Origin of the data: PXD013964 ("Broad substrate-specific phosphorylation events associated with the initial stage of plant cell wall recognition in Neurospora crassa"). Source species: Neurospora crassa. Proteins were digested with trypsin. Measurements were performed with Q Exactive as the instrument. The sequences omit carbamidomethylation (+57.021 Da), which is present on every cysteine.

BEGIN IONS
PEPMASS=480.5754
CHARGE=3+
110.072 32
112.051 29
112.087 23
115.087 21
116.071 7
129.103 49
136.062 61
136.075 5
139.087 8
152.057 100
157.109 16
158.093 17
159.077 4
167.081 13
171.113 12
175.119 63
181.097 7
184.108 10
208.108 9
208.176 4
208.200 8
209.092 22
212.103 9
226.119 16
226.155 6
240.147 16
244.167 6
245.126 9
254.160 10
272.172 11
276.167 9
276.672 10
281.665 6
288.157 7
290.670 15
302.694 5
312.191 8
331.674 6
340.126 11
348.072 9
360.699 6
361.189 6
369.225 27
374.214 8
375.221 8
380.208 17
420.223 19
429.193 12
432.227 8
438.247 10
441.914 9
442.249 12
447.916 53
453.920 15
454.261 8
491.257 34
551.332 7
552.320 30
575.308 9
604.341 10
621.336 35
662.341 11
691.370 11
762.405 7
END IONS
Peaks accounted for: y1 = 175.12 | y4 = 420.22 | y5 = 491.26 | y6 = 604.34 | y7 = 691.37 | y8 = 762.41 | y9++ = 432.23 | b2++ = 157.11 | y1-NH3 = 158.09 | y2-NH3 = 245.13 | b4-H3PO4++ = 240.15 | b5-H3PO4++ = 290.67 | prec-H3PO4+++ = 447.92 | imm R-NH3 = 112.09
Proposed peptides:
1) RRPS(+79.97)TASIASASR | 0.90
2) RRPST(+79.97)ASIASASR | 0.10
Positional isomers that this scan does not fully resolve.
Modifications: phosphorylation on S4; Theoretical neutral mass: 1438.7042 Da; Bonds covered: 8 of 12; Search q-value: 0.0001; Species: Neurospora crassa; Measured neutral mass: 1438.704 Da